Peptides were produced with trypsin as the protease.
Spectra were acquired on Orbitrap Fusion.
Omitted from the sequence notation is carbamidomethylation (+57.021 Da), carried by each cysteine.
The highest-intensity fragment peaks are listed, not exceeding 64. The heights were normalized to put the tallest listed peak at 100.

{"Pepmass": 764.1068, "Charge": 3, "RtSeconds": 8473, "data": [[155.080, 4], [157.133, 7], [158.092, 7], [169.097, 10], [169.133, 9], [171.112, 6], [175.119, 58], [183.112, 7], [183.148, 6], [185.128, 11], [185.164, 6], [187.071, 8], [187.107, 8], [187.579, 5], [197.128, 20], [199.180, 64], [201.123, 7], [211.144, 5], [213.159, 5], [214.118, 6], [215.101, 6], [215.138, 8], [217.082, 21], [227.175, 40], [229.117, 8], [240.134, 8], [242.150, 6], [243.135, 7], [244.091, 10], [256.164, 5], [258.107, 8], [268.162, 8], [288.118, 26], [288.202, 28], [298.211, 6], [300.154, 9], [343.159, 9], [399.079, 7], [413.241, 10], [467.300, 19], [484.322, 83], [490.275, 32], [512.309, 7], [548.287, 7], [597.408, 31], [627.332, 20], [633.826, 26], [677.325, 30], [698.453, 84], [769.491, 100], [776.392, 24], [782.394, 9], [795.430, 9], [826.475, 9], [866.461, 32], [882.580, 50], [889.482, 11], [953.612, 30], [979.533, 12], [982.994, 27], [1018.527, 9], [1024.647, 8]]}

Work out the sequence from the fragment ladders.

The precursor appears at m/z 764.1068 with charge 3+; its neutral mass is 2289.299 Da.

Reading the y ions from the C-terminus, with water plus a proton (19.018) as the start:
y1 175.119: +156.101 = R
y2 288.202: +113.083 = L/I
y4 484.322: +196.120 = a gap that fits P + V (order open)
y5 597.408: +113.086 = L/I
y6 698.453: +101.045 = T
y7 769.491: +71.038 = A
y8 882.580: +113.089 = L/I
y9 953.612: +71.032 = A
y10 1024.647: +71.035 = A
Last y ion to whole peptide (MH+): 1265.66 = a gap that this step does not resolve

b fragments, read from the N-terminus, starting with one proton (1.007):
b2 227.175: +226.168 = tentatively L/I + L/I
b3 298.211: +71.036 = A
b4 413.241: +115.030 = D
b5 512.309: +99.068 = V
b6 627.332: +115.023 = D
b8 795.430: +168.098 = a gap that fits A + P (order open)
b9 866.461: +71.031 = A
b10 979.533: +113.072 = L/I

b 979.533 plus y 1024.647 differs from the neutral mass plus two protons by 287.13 = a gap that fits M + R, or T + W (order open)

So far the sequence reads [226.168]ADVD[168.098]AL[287.13]AALATL[196.120]LR, with masses in place of the unread parts. I and L are not distinguished.

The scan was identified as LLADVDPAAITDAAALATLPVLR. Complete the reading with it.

The gap of 226.168 is LL, calculated 226.168.
The gap of 168.098 is PA, calculated 168.090.
The gap of 287.13 is TDA, calculated 287.112.
The gap of 196.120 is PV, calculated 196.121.
Peptide mass: 2289.294 Da (calculated).

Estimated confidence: confident
What each peak is:
| m/z | ion |
|---|---|
| 157.133 | int LA-CO |
| 158.092 | y1-NH3 |
| 169.097 | int PA |
| 169.133 | int PV-CO |
| 175.119 | y1 |
| 183.148 | int LP-CO |
| 185.128 | int LA |
| 185.164 | int VL-CO |
| 187.071 | int AD |
| 187.107 | int DV-CO |
| 197.128 | int PV |
| 199.180 | a2 |
| 211.144 | int LP |
| 213.159 | int VL |
| 214.118 | int AAA |
| 215.101 | int DV |
| 215.138 | int IT |
| 217.082 | int TD |
| 227.175 | b2 |
| 240.134 | int PAA |
| 256.164 | int AAI |
| 258.107 | int DAA |
| 288.118 | int TDA |
| 288.202 | y2 |
| 298.211 | b3 |
| 300.154 | int LAD |
| 413.241 | b4 |
| 467.300 | y4-NH3 |
| 484.322 | y4 |
| 512.309 | b5 |
| 597.408 | y5 |
| 627.332 | b6 |
| 698.453 | y6 |
| 769.491 | y7 |
| 795.430 | b8 |
| 866.461 | b9 |
| 882.580 | y8 |
| 953.612 | y9 |
| 979.533 | b10 |
| 1024.647 | y10 |